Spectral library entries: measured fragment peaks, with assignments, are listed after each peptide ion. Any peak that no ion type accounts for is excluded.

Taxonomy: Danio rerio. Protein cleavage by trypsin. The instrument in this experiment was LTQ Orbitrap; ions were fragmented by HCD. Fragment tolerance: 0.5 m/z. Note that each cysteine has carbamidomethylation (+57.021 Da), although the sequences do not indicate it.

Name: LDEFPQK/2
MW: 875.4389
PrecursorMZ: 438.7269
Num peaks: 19
129.16 17 y1-H2O
147.18 14 y1
201.15 31 a2
229.14 30 b2
258.14 9 y2-NH3
355.17 11 y3-NH3
358.14 10 b3
372.21 100 y3
373.22 21 y3 isotope
505.22 4 b4
519.28 28 y4
520.33 7 y4 isotope
630.24 11 y5-H2O
648.34 25 y5
649.23 8 y5 isotope
745.33 5 y6-H2O
746.26 5 y6-NH3
763.33 63 y6
764.30 26 y6 isotope
P(correct): 99%

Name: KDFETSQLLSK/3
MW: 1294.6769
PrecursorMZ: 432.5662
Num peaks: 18
129.12 100 y1-H2O
147.15 54 y1
216.12 37 a2
234.16 86 y2
244.24 34 b2
347.14 64 y3
460.24 66 y4
520.24 31 b4
571.34 31 y5-NH3
588.24 22 y5
603.33 32 b5-H2O
621.27 17 b5
675.35 26 y6
708.26 10 b6
836.32 8 b7
931.39 5 b8-H2O
932.35 2 b8-H2O isotope
949.64 6 b8
P(correct): 99%

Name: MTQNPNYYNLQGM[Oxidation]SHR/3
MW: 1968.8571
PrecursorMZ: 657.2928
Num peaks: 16
136.05 38 immonium Y
175.10 27 y1
200.16 19 y3++
205.13 22 a2
312.21 25 y2
366.49 23 y6++
475.10 21 b4
554.98 39 b9-H2O++
603.45 50 y5
731.19 25 y6
748.51 100 y12++
805.37 21 y13++
849.52 21 b7
860.40 28 y14-H2O++
1121.48 17 y9
1122.44 12 y9 isotope
P(correct): 99%

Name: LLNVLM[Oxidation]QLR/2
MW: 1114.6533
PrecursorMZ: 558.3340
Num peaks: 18
175.13 24 y1
199.17 86 a2
227.23 44 b2
324.32 9 b3-NH3
338.73 11 y5++
341.20 46 b3
416.20 13 y3
440.41 11 b4
445.31 12 y7++
563.29 28 y4
676.36 72 y5
677.33 27 y5 isotope
775.35 34 y6
776.37 11 y6 isotope
889.47 100 y7
890.49 37 y7 isotope
1002.54 12 y8
1003.60 5 y8 isotope
P(correct): 99%